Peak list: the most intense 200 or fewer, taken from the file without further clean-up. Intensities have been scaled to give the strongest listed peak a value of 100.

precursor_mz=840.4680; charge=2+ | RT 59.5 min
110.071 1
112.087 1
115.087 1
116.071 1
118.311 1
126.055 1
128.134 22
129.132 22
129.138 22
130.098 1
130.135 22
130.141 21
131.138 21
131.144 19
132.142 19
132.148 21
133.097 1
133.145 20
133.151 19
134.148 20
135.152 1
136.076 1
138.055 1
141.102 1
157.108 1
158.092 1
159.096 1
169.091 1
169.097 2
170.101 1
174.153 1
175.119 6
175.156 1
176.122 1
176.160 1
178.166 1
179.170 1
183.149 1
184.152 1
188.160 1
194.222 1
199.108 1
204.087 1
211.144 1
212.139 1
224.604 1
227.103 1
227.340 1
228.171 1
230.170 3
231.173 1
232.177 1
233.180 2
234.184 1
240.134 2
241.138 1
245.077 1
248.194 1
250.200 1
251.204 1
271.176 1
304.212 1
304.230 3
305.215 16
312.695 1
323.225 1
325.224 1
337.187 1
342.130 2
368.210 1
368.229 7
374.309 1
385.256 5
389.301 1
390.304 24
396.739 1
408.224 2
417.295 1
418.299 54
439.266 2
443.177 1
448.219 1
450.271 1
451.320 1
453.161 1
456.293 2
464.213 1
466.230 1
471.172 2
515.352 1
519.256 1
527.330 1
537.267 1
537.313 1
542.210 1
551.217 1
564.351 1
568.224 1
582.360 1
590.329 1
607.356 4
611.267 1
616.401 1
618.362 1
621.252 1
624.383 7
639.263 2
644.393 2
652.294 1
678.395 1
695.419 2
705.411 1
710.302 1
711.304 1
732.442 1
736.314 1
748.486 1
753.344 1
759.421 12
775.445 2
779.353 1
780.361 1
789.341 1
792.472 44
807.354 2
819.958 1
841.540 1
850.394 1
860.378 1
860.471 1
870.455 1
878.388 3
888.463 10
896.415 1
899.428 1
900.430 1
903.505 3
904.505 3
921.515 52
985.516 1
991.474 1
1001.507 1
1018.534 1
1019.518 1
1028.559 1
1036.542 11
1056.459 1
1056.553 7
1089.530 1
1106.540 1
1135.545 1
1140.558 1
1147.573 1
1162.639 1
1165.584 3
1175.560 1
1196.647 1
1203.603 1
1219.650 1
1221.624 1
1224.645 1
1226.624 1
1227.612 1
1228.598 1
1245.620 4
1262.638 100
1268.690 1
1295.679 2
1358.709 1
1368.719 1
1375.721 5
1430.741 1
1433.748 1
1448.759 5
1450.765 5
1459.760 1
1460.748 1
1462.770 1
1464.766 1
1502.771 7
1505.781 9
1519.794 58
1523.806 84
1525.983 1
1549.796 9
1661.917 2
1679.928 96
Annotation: 175.119 y1 +R; 385.256 y3 +PL; 456.293 y4 +A; 527.330 y5 +A; 624.383 y6 +P; 312.695 y6²⁺; 695.419 y7 +A; 792.472 y8 +P; 396.739 y8²⁺; 921.515 y9 +E; 1036.542 y10 +D; 1165.584 y11 +E; 1262.638 y12 +P; 418.299 b1 +[+304.2071]-L; 515.352 b2 +P; 644.393 b3 +E; 759.421 b4 +D; 888.463 b5 +E; 985.516 b6 +P; 1056.553 b7 +A; 1224.645 b9 +PA; 1295.679 b10 +A; 157.108 y1-H2O; 158.092 y1-NH3; 271.176 y2-NH3; 368.229 y3-NH3; 439.266 y4-NH3; 607.356 y6-NH3; 678.395 y7-NH3; 775.445 y8-NH3; 903.505 y9-H2O; 1018.534 y10-H2O; 1019.518 y10-NH3; 1147.573 y11-H2O; 1245.620 y12-NH3; 870.455 b5-H2O; 390.304 a1; 616.401 a3; 860.471 a5; 1028.559 a7; 1196.647 a9; 1679.928 p; 141.102 internal PA-CO; 169.097 internal PA; 183.149 internal PL-CO; 199.108 internal PE-CO; 211.144 internal PL; 227.103 internal PE; 240.134 internal APA; 245.077 internal ED; 337.187 internal PAPA; 342.130 internal PED; 408.224 internal PAPAA; 450.271 internal PAAPL; 471.172 internal PEDE; 568.224 internal PEDEP; 639.263 internal PEDEPA; 112.087 Imm-R-NH3; 305.215 whole tag; 128.134 reporter ion; 129.132 reporter ion; 129.138 reporter ion; 130.135 reporter ion; 130.141 reporter ion; 131.138 reporter ion; 131.144 reporter ion; 132.142 reporter ion; 132.148 reporter ion; 133.145 reporter ion; 133.151 reporter ion; 134.148 reporter ion; 135.152 reporter ion; 159.096 y1-NH3+i; 170.101 internal PA+i; 176.122 y1+i; 184.152 internal PL-CO+i; 241.138 internal APA+i
Possible sequences:
* [+304.2071]-LPEDEPAPAAPLR: 0.99
Modified residues: a TMTpro tag on the N-terminus
Elemental formula: C69[13C]7H123N17[15N]2O23
Calculated mass: 1678.9215 Da
Precursor error: -0.0 ppm
Matched intensity: 76%
Bond coverage: 11 of 12
Taxon: Rattus norvegicus
Order not fixed by the main ion series: P11-L12

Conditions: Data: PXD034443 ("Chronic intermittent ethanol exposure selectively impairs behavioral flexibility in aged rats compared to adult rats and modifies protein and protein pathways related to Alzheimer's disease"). The sample was prepared from Rattus norvegicus. Enzymatic digestion was performed using trypsin. Instrument of acquisition: Q Exactive HF.